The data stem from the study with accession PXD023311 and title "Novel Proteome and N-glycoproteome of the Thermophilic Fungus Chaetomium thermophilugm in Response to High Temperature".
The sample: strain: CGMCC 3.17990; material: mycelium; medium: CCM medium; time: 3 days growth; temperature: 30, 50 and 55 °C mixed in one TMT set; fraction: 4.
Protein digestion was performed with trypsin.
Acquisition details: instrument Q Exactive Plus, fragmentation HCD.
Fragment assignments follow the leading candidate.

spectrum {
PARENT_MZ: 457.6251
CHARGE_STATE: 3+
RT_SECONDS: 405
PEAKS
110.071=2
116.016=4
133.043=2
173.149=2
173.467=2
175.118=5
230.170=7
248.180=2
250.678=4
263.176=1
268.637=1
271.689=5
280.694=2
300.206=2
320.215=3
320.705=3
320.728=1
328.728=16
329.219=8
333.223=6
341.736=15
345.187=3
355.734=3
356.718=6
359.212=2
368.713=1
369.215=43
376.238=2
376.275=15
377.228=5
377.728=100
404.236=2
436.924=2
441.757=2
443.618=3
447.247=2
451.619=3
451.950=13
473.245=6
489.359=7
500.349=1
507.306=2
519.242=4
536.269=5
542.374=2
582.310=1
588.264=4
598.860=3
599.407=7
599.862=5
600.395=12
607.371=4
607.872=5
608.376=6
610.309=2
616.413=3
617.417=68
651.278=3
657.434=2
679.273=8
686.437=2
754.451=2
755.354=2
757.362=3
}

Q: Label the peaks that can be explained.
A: 230.170 cleaved tag, 263.176 b(2)-NH3^2+, 271.689 b(2)^2+, 320.215 b(3)^2+, 369.215 b(4)-NH3^2+, 376.275 y(1), 377.728 b(4)^2+, 441.757 b(5)^2+, 451.619 prec-H2O^3+, 451.950 prec-NH3^3+, 489.359 y(2), 542.374 b(2), 599.407 y(3)-H2O, 600.395 y(3)-NH3, 617.417 y(3), 754.451 b(4)

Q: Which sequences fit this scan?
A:
1. (+229.16)-RRPN(+0.98)QIK(+229.16)	fairly confident, 95%

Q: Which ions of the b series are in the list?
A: b2, b3, b4 and b5.

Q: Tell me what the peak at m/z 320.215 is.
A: m/z 320.215 is identified as b(3)^2+, representing the first 3 residues (RRP), charge 2+.

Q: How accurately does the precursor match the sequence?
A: The calculated value is m/z 457.6259, and the resulting error is -1.8 ppm.